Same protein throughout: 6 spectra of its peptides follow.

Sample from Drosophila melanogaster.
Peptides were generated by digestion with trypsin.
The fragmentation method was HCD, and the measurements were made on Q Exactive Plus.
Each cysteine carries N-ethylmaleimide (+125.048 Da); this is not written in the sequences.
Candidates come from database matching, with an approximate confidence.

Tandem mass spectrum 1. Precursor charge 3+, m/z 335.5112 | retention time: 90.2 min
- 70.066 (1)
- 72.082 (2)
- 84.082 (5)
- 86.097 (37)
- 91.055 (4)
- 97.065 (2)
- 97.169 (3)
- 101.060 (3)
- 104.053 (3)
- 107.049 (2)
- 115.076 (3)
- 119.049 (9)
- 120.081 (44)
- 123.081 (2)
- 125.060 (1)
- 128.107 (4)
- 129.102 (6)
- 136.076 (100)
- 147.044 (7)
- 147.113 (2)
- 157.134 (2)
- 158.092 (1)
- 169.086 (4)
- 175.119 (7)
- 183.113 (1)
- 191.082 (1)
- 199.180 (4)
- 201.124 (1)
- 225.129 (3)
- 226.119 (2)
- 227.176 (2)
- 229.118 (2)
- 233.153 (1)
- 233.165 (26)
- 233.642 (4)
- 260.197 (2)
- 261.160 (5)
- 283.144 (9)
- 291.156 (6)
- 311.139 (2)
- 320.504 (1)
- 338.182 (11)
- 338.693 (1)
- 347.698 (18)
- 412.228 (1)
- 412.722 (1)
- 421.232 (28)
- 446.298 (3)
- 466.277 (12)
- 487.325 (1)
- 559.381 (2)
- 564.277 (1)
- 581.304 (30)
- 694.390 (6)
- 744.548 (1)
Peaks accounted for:
175.119 → y1
338.182 → y2
466.277 → y3
233.642 → y3^2+
581.304 → y4
291.156 → y4^2+
694.390 → y5
347.698 → y5^2+
421.232 → y6^2+
311.139 → b2
158.092 → y1-NH3
225.129 → y3-NH3^2+
564.277 → y4-NH3
338.693 → y5-H2O^2+
412.228 → y6-H2O^2+
412.722 → y6-NH3^2+
283.144 → a2
201.124 → internal LD-CO
229.118 → internal LD
233.165 → internal FL-CO
261.160 → internal FL
84.082 → imm. K-NH3
86.097 → imm. L/I
120.081 → imm. F
136.076 → imm. Y
Likeliest peptide: YFLDKYR [99%]

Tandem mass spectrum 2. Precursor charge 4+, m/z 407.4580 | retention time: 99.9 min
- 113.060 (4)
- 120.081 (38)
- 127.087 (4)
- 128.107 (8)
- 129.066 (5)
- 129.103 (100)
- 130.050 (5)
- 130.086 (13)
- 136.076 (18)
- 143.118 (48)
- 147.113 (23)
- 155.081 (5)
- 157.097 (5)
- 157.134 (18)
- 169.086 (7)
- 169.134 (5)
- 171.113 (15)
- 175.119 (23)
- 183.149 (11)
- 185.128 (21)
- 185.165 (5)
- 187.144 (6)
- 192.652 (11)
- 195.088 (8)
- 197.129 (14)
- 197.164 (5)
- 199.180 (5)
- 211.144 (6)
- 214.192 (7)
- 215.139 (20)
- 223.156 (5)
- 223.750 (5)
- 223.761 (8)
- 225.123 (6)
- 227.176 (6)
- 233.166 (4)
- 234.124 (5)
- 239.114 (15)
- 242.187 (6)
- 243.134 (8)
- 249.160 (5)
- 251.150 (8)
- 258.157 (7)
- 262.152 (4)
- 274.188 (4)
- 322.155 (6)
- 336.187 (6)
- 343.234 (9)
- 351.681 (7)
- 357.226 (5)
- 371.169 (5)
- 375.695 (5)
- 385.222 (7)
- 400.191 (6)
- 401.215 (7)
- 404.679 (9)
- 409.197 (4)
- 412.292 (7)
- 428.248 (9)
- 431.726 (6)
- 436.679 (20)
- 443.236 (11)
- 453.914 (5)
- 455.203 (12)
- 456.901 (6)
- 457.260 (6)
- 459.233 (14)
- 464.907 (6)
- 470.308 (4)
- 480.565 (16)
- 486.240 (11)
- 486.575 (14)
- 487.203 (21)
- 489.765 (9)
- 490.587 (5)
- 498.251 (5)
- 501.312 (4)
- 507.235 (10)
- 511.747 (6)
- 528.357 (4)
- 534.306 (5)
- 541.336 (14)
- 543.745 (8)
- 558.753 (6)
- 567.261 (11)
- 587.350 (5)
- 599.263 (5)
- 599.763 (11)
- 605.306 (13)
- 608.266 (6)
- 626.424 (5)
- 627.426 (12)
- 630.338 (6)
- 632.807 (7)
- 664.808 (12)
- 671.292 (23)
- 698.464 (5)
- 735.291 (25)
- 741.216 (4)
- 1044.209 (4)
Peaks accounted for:
175.119 → y1
322.155 → y2
507.235 → y4
735.291 → y5
436.679 → y6^2+
487.203 → y7^2+
543.745 → y8^2+
608.266 → y9^2+
664.808 → y10^2+
486.240 → y11^3+
171.113 → b2
412.292 → b4
541.336 → b5
258.157 → y2-CH4SO
443.236 → y4-CH4SO
671.292 → y5-CH4SO
404.679 → y6-CH4SO^2+
455.203 → y7-CH4SO^2+
511.747 → y8-CH4SO^2+
599.263 → y9-H2O^2+
632.807 → y10-CH4SO^2+
143.118 → a2
486.575 → y11^3+ isotope
Likeliest peptide: GLKIEITHCGQM(ox)R [99%]

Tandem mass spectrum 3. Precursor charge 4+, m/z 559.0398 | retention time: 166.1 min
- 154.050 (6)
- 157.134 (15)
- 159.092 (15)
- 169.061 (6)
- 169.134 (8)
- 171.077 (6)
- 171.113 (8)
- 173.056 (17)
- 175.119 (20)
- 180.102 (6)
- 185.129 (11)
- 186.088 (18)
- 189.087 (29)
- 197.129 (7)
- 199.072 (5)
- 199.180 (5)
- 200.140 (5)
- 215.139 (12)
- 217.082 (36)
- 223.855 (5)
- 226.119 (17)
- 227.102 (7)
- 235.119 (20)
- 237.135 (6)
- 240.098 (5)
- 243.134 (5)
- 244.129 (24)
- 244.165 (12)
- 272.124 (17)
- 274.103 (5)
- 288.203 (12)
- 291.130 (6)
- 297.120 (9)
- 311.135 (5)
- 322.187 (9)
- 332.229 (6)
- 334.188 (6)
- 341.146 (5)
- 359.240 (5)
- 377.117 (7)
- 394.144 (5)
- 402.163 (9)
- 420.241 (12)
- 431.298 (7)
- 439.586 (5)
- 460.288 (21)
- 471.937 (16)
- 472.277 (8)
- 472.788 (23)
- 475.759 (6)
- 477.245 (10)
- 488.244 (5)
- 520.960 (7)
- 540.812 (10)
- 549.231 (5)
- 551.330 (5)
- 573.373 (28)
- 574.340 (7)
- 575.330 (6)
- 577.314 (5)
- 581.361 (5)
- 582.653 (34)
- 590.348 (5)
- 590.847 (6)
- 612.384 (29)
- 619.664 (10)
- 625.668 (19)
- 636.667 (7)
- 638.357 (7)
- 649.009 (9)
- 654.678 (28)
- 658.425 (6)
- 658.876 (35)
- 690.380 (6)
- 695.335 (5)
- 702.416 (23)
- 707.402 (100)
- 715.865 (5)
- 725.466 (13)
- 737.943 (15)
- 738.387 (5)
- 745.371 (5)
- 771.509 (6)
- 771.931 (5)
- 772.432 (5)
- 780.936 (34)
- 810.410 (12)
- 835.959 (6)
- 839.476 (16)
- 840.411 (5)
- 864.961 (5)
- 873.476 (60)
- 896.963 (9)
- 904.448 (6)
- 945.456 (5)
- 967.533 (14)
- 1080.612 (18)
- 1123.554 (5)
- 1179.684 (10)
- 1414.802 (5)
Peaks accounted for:
175.119 → y1
288.203 → y2
359.240 → y3
460.288 → y4
573.373 → y5
702.416 → y6
839.476 → y7
420.241 → y7^2+
967.533 → y8
1080.612 → y9
540.812 → y9^2+
1179.684 → y10
590.348 → y10^2+
658.876 → y11^2+
439.586 → y11^3+
707.402 → y12^2+
471.937 → y12^3+
780.936 → y13^2+
520.960 → y13^3+
873.476 → y15^2+
582.653 → y15^3+
625.668 → y16^3+
654.678 → y17^3+
173.056 → b2
272.124 → b3
475.759 → y8-NH3^2+
771.931 → y13-H2O^2+
835.959 → y14-H2O^2+
864.961 → y15-NH3^2+
341.146 → b4-H2O
244.129 → a3
157.134 → internal AI-CO
185.129 → internal AI
186.088 → internal GQ
189.087 → internal SE-CO
197.129 → internal LT-H2O
199.072 → internal SE-H2O
215.139 → internal LT
217.082 → internal SE
235.119 → internal PH
237.135 → internal HV
243.134 → internal EL
274.103 → internal SEG
334.188 → internal PHV
402.163 → internal SEGQ
575.330 → internal PHVLQ
590.847 → y10^2+ isotope
772.432 → y13-H2O^2+ isotope
Likeliest peptide: DGVSEGQFPHVLQHELTAIR [99%]

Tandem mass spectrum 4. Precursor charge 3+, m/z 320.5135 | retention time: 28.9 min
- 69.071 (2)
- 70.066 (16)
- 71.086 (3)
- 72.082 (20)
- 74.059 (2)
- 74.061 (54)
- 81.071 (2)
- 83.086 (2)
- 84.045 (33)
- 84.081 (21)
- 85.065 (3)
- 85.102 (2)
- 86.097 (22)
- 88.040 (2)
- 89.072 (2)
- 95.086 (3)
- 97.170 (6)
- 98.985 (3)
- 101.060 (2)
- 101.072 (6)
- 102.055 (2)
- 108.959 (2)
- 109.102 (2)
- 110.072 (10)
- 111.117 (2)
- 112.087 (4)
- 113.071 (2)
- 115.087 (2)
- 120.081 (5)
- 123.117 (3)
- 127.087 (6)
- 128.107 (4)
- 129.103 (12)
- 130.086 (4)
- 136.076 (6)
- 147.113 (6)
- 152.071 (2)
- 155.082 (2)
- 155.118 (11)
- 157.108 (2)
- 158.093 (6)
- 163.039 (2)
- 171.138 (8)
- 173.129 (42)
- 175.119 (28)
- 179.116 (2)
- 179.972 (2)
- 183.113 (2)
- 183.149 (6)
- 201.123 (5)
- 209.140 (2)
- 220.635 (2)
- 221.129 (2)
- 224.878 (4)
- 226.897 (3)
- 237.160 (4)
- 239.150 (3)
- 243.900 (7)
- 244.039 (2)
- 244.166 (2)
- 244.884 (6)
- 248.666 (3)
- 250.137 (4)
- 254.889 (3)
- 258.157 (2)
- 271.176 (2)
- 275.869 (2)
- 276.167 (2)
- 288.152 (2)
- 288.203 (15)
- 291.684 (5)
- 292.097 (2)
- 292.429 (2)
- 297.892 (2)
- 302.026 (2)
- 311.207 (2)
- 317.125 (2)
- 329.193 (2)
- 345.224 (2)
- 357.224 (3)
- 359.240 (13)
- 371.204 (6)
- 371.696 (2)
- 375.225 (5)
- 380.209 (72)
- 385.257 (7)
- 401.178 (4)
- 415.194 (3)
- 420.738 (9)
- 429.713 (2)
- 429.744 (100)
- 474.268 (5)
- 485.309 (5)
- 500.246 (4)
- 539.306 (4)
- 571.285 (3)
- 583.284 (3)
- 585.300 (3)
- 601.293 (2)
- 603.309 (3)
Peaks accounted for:
175.119 → y1
288.203 → y2
359.240 → y3
474.268 → y4
603.309 → y5
380.209 → y6^2+
429.744 → y7^2+
201.123 → b2
357.224 → b3
179.116 → b3^2+
601.293 → b5
157.108 → y1-H2O
158.093 → y1-NH3
271.176 → y2-NH3
585.300 → y5-H2O
371.204 → y6-H2O^2+
371.696 → y6-NH3^2+
420.738 → y7-H2O^2+
183.113 → b2-H2O
583.284 → b5-H2O
74.061 → a1
173.129 → a2
401.178 → internal RED
500.246 → internal VRED
72.082 → imm. V
84.045 → imm. E-H2O
86.097 → imm. L/I
88.040 → imm. D
102.055 → imm. E
112.087 → imm. R-NH3
Likeliest peptide: TVREDALR [99%]

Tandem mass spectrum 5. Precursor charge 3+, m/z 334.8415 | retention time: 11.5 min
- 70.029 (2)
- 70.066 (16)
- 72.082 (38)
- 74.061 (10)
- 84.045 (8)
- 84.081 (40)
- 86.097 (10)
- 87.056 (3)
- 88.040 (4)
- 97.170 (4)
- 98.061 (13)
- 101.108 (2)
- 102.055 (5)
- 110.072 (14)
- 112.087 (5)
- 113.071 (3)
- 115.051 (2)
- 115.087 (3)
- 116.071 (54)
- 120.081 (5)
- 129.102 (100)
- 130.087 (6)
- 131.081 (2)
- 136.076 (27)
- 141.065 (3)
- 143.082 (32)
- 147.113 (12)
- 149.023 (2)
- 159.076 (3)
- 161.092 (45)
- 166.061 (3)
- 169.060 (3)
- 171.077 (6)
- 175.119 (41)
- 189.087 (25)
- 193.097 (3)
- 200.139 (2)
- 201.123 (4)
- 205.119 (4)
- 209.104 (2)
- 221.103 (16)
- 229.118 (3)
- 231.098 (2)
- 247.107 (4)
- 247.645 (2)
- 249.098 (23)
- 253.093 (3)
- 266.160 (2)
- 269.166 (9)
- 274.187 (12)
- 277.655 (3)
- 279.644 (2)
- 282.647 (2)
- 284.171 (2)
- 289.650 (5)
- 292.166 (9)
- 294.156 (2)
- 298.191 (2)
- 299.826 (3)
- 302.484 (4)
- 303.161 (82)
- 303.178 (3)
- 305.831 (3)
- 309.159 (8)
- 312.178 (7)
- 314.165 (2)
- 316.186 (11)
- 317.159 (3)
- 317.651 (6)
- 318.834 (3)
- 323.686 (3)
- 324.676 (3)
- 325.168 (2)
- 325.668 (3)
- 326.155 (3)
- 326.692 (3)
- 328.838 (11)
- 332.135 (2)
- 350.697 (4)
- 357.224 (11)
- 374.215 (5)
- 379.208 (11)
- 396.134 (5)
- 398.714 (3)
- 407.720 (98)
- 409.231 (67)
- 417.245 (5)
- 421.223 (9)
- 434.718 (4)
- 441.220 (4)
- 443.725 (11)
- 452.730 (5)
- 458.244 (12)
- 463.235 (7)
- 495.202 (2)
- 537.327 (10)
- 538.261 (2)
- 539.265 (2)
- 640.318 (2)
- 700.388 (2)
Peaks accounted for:
175.119 → y1
312.178 → y2
409.231 → y3
205.119 → y3^2+
537.327 → y4
269.166 → y4^2+
700.388 → y5
350.697 → y5^2+
379.208 → y6^2+
407.720 → y7^2+
458.244 → y8^2+
305.831 → y8^3+
189.087 → b2
171.077 → b2-H2O
161.092 → a2
328.838 → parent-H2O^3+
70.066 → imm. P
74.061 → imm. T
84.081 → imm. K-NH3
101.108 → imm. K
110.072 → imm. H
112.087 → imm. R-NH3
136.076 → imm. Y
Likeliest peptide: STGGYKPHR [99%]

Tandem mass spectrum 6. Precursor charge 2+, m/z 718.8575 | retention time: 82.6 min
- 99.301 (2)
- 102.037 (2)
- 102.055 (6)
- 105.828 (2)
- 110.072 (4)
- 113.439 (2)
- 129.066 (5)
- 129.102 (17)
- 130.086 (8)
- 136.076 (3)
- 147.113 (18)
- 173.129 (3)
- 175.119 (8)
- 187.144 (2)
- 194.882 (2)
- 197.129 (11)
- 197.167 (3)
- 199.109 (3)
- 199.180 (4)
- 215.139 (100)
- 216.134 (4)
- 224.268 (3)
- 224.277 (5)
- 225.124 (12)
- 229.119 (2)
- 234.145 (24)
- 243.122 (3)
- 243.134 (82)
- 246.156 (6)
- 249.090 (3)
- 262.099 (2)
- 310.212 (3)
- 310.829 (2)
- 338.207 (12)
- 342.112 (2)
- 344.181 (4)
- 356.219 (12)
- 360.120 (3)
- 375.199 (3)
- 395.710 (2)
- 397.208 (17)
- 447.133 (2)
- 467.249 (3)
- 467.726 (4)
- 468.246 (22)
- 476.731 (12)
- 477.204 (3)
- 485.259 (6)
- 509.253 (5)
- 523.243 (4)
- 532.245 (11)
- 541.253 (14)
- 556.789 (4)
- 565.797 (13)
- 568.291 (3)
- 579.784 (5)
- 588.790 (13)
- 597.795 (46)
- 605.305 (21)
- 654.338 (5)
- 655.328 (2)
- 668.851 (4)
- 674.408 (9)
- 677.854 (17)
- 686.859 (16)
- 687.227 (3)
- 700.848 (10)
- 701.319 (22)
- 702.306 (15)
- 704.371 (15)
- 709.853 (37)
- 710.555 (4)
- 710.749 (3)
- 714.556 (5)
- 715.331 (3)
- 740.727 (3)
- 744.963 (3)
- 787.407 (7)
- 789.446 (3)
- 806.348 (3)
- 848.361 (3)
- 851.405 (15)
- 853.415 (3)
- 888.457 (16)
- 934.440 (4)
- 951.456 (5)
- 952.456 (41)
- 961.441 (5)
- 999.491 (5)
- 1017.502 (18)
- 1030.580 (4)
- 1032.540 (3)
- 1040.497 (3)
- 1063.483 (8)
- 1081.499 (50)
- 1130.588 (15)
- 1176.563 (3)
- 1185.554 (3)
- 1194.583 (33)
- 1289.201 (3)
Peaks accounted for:
147.113 → y1
234.145 → y2
397.208 → y3
468.246 → y4
605.305 → y5
704.371 → y6
851.405 → y7
952.456 → y8
476.731 → y8^2+
1081.499 → y9
541.253 → y9^2+
1194.583 → y10
597.795 → y10^2+
654.338 → y11^2+
243.134 → b2
356.219 → b3
485.259 → b4
129.102 → y1-H2O
130.086 → y1-NH3
216.134 → y2-H2O
787.407 → y7-CH4SO
888.457 → y8-CH4SO
934.440 → y8-H2O
467.726 → y8-H2O^2+
1017.502 → y9-CH4SO
1063.483 → y9-H2O
509.253 → y9-CH4SO^2+
532.245 → y9-H2O^2+
1130.588 → y10-CH4SO
1176.563 → y10-H2O
565.797 → y10-CH4SO^2+
588.790 → y10-H2O^2+
225.124 → b2-H2O
338.207 → b3-H2O
467.249 → b4-H2O
715.331 → b6-H2O
951.456 → b8-H2O
1185.554 → b10-H2O
102.055 → a1
215.139 → a2
686.859 → parent-CH4SO^2+
709.853 → parent-H2O^2+
249.090 → internal TM(ox)
344.181 → internal IET
477.204 → internal ETM(ox)V
110.072 → imm. H
136.076 → imm. Y
Likeliest peptide: EIIETM(ox)VHAYSK [99%]

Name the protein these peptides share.
Protein argonaute-1 (AGO1, Q32KD4).

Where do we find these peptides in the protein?
EIIETMVHAYSK (183-194), GLKIEITHCGQMR (373-385), YFLDKYR (420-426), TVREDALR (585-592), STGGYKPHR (780-788), DGVSEGQFPHVLQHELTAIR (794-813).

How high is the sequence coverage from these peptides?
They cover 7% of the protein, 69 of its 984 residues.